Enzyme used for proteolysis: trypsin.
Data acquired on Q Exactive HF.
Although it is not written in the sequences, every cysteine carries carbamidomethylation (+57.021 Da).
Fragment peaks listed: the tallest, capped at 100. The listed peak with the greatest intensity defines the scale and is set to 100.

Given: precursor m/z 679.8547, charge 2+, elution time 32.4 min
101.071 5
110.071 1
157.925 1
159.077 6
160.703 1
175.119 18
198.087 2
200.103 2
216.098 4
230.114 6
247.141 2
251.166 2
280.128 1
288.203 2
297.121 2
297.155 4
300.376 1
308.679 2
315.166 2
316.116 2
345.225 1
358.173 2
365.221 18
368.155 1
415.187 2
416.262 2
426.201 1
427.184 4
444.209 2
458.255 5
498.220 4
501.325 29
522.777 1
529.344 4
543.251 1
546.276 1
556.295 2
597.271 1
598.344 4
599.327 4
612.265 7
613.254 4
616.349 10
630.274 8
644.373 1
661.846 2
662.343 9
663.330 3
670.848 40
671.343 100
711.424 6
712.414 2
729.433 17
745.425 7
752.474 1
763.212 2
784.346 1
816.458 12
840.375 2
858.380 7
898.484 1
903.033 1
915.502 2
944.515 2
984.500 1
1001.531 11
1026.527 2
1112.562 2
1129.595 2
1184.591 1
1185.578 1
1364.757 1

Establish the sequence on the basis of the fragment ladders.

Precursor m/z 679.8547 at 2+ works out to 1357.695 Da neutral mass.

With water plus a proton (19.018) as the starting point, the y ladder from the C-terminus reads:
y1 175.119: +156.101 = R
y2 288.203: +113.084 = L/I
y3 416.262: +128.059 = Q
y4 529.344: +113.082 = L/I
y5 644.373: +115.029 = D
y6 745.425: +101.052 = T
y7 816.458: +71.033 = A
y8 944.515: +128.057 = Q
y9 1001.531: +57.016 = G
y10 1129.595: +128.064 = Q
Gap from the last y ion to MH+: 229.11 = tentatively Q + T, order unknown

The b ions, taken from the N-terminus, build up from a proton (1.007):
b2 159.077: +158.070 = tentatively A + S, or G + T, order unknown
b3 230.114: +71.037 = A
b4 358.173: +128.059 = Q
b6 543.251: +185.078 = tentatively A + N, or G + Q, order unknown
b ion 1184.591: +641.340 = an open gap
The last b ion falls 156.10 short of MH+ minus water, which corresponds to R

Partial sequence: <gap 158.070>AQGQATDLQLR. Leu and Ile weigh the same, so both are written L.

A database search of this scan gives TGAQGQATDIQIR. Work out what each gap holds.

Gap 158.070 -> TG (158.069)
Its calculated mass is 1357.695 Da, and the precursor gives 1357.695.

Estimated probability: 99%
Ion assignments: 175.119 is y1, 288.203 is y2, 416.262 is y3, 529.344 is y4, 644.373 is y5, 745.425 is y6, 816.458 is y7, 944.515 is y8, 1001.531 is y9, 1129.595 is y10, 159.077 is b2, 230.114 is b3, 358.173 is b4, 543.251 is b6, 1184.591 is b12, 1112.562 is y10-NH3, 556.295 is y10-H2O²⁺, 670.848 is precursor-H2O²⁺, 671.343 is precursor-NH3²⁺, 200.103 is int(AQ), 101.071 is Imm-Q